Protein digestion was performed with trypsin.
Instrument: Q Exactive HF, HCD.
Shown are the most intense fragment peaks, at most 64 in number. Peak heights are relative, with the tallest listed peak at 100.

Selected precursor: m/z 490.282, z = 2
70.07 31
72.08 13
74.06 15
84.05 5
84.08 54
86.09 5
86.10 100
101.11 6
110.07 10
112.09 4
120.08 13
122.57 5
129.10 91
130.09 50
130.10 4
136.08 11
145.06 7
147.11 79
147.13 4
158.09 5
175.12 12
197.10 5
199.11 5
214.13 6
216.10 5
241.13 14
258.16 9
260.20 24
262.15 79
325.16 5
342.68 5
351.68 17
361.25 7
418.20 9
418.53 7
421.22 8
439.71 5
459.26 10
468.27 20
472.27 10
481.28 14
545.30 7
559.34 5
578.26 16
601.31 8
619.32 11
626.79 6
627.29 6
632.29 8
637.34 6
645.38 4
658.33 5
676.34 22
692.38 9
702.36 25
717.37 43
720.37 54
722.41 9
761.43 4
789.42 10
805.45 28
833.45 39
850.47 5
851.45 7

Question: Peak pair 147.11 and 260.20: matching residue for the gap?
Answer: Here the gap is 113.09, a match for leucine or isoleucine (L/I) with its residue mass of 113.08.

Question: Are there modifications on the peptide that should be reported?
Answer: Modifications to report: none.

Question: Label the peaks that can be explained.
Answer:
mz,ion
86.10,imm. L/I
129.10,y1-H2O
147.11,y1
84.08,imm. K-NH3
720.37,b6
130.09,y1-NH3
833.45,b7
70.07,imm. P
805.45,a7
702.36,b6-H2O
260.20,y2
351.68,b6-H2O 2+
74.06,a1
481.28,p-H2O 2+
241.13,b2-NH3
619.32,b5
136.08,imm. Y
722.41,y6
258.16,b2
421.22,b3
601.31,b5-H2O
361.25,y3
101.11,imm. K
559.34,y5
199.11,int PT
112.09,imm. R-NH3

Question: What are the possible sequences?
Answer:
1. TRYPTTLK | 95%

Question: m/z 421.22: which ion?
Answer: The peak at m/z 421.22 is the ion b3, which here means the first 3 residues (TRY), charge 1+.

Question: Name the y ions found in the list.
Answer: y1, y2, y3, y5 and y6.